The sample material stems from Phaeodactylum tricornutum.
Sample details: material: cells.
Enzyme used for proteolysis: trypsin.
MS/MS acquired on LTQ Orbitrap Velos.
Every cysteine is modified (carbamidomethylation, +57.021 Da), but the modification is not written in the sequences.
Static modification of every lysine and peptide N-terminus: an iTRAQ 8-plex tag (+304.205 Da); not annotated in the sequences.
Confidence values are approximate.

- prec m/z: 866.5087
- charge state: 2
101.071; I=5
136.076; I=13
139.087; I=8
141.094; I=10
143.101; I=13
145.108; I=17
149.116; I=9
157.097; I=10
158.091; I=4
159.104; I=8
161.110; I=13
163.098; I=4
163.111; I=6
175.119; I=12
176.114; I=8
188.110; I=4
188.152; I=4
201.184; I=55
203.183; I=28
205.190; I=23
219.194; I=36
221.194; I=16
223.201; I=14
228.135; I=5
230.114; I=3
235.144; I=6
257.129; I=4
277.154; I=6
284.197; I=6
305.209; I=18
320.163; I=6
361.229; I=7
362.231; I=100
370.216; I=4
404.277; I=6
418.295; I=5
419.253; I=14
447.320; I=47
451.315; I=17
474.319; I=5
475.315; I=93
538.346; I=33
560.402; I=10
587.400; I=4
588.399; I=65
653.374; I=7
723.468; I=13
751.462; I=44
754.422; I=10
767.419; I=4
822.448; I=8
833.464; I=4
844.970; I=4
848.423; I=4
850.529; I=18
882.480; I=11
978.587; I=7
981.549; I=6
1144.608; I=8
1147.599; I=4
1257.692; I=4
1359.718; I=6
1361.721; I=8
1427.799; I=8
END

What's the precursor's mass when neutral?
1731.003 Da. Working: subtract the proton mass 1.00728 from the m/z, then multiply by 2.

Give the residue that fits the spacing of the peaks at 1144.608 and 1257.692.
Taking the difference yields 113.084, in agreement with leucine or isoleucine (L/I), residue mass 113.084.

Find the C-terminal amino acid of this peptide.
K = lysine.

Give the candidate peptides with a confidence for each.
GIIYVQTDSK - 0.99

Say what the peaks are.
{"451.315": "y1", "538.346": "y2", "653.374": "y3", "754.422": "y4", "882.480": "y5", "981.549": "y6", "1144.608": "y7", "1257.692": "y8", "362.231": "b1", "475.315": "b2", "588.399": "b3", "751.462": "b4", "850.529": "b5", "978.587": "b6", "447.320": "a2", "560.402": "a3", "723.468": "a4", "228.135": "internal VQ", "230.114": "internal QT", "277.154": "internal IY", "101.071": "imm Q", "136.076": "imm Y", "305.209": "tag ion"}

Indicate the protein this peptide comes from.
Uncharacterized protein (PHATRDRAFT_49264, B7GA13), residues 1055 to 1064.

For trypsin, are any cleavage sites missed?
The peptide contains none.

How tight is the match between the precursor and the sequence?
The computed m/z is 866.5087; the error is therefore 0.0 ppm.

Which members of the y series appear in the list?
y1, y2, y3, y4, y5, y6, y7 and y8.